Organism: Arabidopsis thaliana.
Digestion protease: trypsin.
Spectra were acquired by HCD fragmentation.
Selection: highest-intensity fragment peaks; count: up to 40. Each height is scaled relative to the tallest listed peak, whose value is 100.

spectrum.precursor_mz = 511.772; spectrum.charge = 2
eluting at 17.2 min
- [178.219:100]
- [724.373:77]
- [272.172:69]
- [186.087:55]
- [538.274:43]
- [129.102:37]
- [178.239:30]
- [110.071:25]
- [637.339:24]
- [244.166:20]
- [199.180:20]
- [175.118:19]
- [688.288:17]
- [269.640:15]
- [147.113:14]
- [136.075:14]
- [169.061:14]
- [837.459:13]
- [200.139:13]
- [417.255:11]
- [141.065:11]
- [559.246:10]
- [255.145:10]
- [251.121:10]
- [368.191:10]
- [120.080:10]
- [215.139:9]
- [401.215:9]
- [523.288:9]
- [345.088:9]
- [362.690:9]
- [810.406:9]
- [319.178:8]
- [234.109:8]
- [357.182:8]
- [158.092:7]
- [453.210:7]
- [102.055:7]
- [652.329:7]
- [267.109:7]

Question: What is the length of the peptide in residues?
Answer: A total of 9 residues.

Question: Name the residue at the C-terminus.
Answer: R = arginine.

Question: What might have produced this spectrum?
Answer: KAADVHEPR
Match confidence: very strong

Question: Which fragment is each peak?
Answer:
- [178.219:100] unassigned
- [724.373:77] unassigned
- [272.172:69] y2
- [186.087:55] unassigned
- [538.274:43] y4
- [129.102:37] unassigned
- [178.239:30] unassigned
- [110.071:25] immonium H
- [637.339:24] y5
- [244.166:20] unassigned
- [199.180:20] unassigned
- [175.118:19] y1
- [688.288:17] unassigned
- [269.640:15] y4²⁺
- [147.113:14] unassigned
- [136.075:14] unassigned
- [169.061:14] unassigned
- [837.459:13] unassigned
- [200.139:13] b2
- [417.255:11] unassigned
- [141.065:11] unassigned
- [559.246:10] unassigned
- [255.145:10] y2-NH3
- [251.121:10] unassigned
- [368.191:10] b4-H2O
- [120.080:10] unassigned
- [215.139:9] unassigned
- [401.215:9] y3
- [523.288:9] unassigned
- [345.088:9] unassigned
- [362.690:9] unassigned
- [810.406:9] unassigned
- [319.178:8] y5²⁺
- [234.109:8] unassigned
- [357.182:8] unassigned
- [158.092:7] y1-NH3
- [453.210:7] unassigned
- [102.055:7] immonium E
- [652.329:7] unassigned
- [267.109:7] unassigned